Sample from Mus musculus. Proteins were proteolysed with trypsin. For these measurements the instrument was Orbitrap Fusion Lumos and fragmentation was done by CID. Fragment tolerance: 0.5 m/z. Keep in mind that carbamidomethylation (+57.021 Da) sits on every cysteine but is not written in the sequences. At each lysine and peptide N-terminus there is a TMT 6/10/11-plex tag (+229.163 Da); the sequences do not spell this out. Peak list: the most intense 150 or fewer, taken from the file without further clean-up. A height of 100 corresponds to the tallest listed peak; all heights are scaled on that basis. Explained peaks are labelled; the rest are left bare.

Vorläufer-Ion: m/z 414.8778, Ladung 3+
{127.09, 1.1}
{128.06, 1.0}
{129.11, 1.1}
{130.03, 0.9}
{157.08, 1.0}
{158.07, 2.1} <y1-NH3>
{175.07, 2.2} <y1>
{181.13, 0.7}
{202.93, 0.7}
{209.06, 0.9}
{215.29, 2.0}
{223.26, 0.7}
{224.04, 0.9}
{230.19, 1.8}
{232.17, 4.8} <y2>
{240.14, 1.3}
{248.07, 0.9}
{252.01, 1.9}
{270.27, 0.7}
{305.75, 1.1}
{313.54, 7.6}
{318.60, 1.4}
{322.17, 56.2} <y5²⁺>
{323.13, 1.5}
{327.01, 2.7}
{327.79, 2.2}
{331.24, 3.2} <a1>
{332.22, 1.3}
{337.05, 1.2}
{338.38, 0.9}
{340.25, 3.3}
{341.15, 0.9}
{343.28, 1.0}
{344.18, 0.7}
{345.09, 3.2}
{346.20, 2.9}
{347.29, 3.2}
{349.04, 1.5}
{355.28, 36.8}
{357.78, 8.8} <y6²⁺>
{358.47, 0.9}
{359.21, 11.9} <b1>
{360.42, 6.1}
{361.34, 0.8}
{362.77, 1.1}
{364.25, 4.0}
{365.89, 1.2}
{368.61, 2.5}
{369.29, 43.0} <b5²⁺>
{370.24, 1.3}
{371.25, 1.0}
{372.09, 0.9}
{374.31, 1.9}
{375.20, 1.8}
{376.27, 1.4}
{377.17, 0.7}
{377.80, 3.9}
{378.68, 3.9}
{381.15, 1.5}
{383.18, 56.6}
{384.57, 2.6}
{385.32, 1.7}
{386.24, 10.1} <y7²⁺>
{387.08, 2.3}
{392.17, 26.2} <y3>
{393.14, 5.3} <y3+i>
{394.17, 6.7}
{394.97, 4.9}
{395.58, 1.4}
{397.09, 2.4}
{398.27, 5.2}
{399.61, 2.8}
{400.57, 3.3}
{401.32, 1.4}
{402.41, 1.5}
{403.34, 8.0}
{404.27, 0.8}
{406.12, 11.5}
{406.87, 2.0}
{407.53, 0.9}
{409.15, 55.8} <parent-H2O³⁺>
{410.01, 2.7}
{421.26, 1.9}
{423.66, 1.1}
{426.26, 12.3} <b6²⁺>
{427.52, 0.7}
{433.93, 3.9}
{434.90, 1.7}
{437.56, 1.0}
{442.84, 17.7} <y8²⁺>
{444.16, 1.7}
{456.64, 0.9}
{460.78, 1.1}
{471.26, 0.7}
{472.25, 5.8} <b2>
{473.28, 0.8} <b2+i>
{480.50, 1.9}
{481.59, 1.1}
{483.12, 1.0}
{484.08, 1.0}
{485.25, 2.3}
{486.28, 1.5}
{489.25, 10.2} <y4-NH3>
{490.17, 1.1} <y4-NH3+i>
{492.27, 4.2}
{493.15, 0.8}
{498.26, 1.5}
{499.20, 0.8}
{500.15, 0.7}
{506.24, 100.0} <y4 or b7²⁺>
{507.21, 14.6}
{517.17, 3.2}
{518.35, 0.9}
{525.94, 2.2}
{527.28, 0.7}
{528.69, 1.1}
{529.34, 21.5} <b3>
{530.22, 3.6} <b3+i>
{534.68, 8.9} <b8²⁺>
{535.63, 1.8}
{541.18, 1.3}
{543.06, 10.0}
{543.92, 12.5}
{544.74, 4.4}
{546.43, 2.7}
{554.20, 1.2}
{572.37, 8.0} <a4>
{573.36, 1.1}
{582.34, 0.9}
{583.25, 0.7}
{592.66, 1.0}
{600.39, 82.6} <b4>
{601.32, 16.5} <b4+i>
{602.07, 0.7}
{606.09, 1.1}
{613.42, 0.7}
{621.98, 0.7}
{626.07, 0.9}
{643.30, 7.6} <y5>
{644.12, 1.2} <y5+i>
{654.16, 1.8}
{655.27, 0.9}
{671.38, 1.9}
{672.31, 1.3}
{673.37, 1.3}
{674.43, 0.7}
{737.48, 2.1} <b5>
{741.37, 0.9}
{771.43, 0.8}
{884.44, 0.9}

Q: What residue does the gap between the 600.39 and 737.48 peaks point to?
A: A residue mass of 137.06, that of histidine (H), matches the observed gap of 137.09.

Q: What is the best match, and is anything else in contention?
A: EIGAHNCGR [99%]

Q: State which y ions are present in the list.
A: y1, y2, y3, y5, y6, y7 and y8.

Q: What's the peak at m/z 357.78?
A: That peak, m/z 357.78, is y6²⁺: the last 6 residues (AHNCGR), charge 2+.